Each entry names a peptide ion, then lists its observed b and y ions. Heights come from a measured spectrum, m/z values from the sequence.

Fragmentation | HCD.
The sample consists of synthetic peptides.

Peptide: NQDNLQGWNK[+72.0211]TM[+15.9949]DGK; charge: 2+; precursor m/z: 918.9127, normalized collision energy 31
[147.1128,189] y1
[204.1343,321] y2
[243.1088,999] b2
[319.1612,393] y3
[358.1357,421] b3
[466.1966,508] y4
[472.1786,548] b4
[567.2443,608] y5
[585.2627,656] b5
[686.3180,58] b11++
[713.3213,100] b6
[767.3604,437] y6
[770.3428,100] b7
[881.4033,529] y7
[956.4221,9] b8
[1067.4827,115] y8
[1124.5040,851] y9
[1252.5626,197] y10
[1270.5811,19] b10
[1365.6467,118] y11
[1479.6897,69] y12
[1594.7166,91] y13

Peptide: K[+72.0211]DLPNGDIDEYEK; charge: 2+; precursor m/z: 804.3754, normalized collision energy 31
[147.1128,448] y1
[276.1554,58] y2
[316.1503,999] b2
[349.1794,12] b6++
[429.2344,605] b3
[439.2187,72] y3
[456.2033,8] y7++
[463.2349,51] b8++
[520.7484,5] b9++
[568.2613,145] y4
[590.2618,270] y10++
[640.3301,49] b5
[646.8039,121] y11++
[683.2883,96] y5
[697.3515,5] b6
[731.3226,37] b12++
[796.3723,88] y6
[812.3785,3] b7
[911.3993,54] y7
[968.4207,104] y8
[1082.4636,88] y9
[1169.5321,7] b10
[1179.5165,442] y10
[1292.6005,108] y11
[1407.6274,43] y12

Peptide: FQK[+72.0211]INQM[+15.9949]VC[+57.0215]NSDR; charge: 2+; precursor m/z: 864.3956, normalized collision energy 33
[175.1190,406] y1
[276.1343,420] b2
[290.1459,68] y2
[377.1779,132] y3
[476.2504,999] b3
[491.2209,155] y4
[589.3344,57] b4

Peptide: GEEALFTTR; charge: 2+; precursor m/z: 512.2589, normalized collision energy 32
[175.1190,411] y1
[187.0713,998] b2
[262.6450,18] y4++
[276.1666,89] y2
[316.1139,330] b3
[319.1870,32] y5++
[377.2143,381] y3
[387.1510,132] b4
[419.2269,19] y7++
[500.2351,23] b5
[524.2827,999] y4
[637.3668,607] y5
[708.4039,477] y6
[837.4465,760] y7

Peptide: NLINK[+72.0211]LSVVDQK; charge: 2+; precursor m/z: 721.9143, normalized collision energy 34
[147.1128,731] y1
[228.1343,809] b2
[275.1714,999] y2
[341.2183,296] b3
[390.1983,293] y3
[428.2504,325] b7++
[489.2667,372] y4
[588.3351,190] y5
[675.3672,388] y6
[788.4512,271] y7
[988.5673,231] y8
[1102.6102,518] y9
[1215.6943,221] y10